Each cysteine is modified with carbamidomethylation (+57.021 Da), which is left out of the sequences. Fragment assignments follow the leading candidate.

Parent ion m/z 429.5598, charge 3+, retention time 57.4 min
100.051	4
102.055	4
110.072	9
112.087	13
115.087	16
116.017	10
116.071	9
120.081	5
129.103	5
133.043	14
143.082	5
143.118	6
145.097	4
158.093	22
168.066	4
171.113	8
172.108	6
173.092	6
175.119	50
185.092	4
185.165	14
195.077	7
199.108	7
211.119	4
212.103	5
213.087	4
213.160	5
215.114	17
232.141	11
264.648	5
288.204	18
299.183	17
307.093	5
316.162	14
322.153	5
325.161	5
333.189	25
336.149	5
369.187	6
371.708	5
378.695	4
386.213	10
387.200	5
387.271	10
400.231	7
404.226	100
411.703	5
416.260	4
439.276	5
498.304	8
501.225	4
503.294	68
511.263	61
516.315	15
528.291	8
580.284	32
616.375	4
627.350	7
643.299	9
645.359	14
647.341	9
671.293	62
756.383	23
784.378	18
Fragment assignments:
112.09  imm. R-NH3
115.09  a2
133.04  imm. C(cam)
143.08  b2
143.12  int VA-CO
145.10  int AT-CO
158.09  y1-NH3
171.11  int VA
173.09  int AT
175.12  y1
185.09  int PD-CO
185.17  int IV-CO
213.09  int PD
213.16  int IV
215.11  y2-NH3
232.14  y2
299.18  b3
316.16  y3-NH3
333.19  y3
336.15  b6(2+)
369.19  int RPD
386.21  y4-H2O
387.20  y4-NH3
404.23  y4
503.29  y5
511.26  b5
616.38  y6
643.30  a6
671.29  b6
756.38  a7
784.38  b7
Putative peptide: AARPDCIVATGR (99%)
Formula: C52H91N19O17S
Bond coverage: 9 of 11
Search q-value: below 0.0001
Precursor neutral mass: 1285.658 Da
Residues whose order the peaks leave open: P4-D5

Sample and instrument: Sample from Bordetella bronchiseptica. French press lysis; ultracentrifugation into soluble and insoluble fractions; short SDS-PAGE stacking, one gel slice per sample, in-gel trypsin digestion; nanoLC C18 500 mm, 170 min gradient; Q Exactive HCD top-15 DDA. Sample details: material: cells; medium: Stainer-Scholte medium. Proteins were digested with trypsin. MS used: Q Exactive.